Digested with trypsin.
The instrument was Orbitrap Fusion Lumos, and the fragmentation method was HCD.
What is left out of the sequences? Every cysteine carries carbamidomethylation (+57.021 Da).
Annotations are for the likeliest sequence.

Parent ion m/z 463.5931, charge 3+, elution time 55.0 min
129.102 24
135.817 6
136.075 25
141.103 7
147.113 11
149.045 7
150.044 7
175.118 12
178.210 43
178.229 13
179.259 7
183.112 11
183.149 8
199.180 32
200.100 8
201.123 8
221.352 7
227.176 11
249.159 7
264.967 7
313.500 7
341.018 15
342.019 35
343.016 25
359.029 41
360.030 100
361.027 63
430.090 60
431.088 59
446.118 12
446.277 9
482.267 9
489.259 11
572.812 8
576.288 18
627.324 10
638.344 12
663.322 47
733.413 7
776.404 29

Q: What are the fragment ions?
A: 175.118 (y1 +R), 489.259 (y3 +WQ), 576.288 (y4 +S), 663.322 (y5 +S), 776.404 (y6 +L), 638.344 (y10^2), 227.176 (b2 +IL), 199.180 (a2)

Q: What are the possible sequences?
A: ILGSK[GG]LSSWQR
Conf.: secure, 99%
Other possibilities: -

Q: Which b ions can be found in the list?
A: b2.

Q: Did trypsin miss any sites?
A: None.